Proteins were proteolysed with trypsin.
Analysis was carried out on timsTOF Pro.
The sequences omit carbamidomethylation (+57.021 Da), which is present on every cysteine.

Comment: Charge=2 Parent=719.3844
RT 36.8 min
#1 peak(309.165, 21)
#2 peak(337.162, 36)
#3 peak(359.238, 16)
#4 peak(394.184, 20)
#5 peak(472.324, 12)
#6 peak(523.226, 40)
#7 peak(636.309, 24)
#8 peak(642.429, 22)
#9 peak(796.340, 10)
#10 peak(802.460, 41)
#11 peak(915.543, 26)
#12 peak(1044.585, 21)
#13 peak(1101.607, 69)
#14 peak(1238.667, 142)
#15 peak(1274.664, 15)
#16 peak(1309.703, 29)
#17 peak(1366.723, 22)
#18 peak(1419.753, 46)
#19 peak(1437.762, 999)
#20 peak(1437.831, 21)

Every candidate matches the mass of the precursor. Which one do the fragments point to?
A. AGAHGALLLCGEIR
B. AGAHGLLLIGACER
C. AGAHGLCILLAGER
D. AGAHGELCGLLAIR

Pick D, AGAHGELCGLLAIR. Matched b and y ions: 7 for A, 7 for B, 7 for C and 15 for D.

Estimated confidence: 99%
Assignments: 309.165 = a4, 337.162 = b4, 359.238 = y3, 394.184 = b5, 472.324 = y4, 523.226 = b6, 636.309 = b7, 642.429 = y6, 796.340 = b8, 802.460 = y7, 915.543 = y8, 1044.585 = y9, 1101.607 = y10, 1238.667 = y11, 1309.703 = y12, 1366.723 = y13, 1437.762 = precursor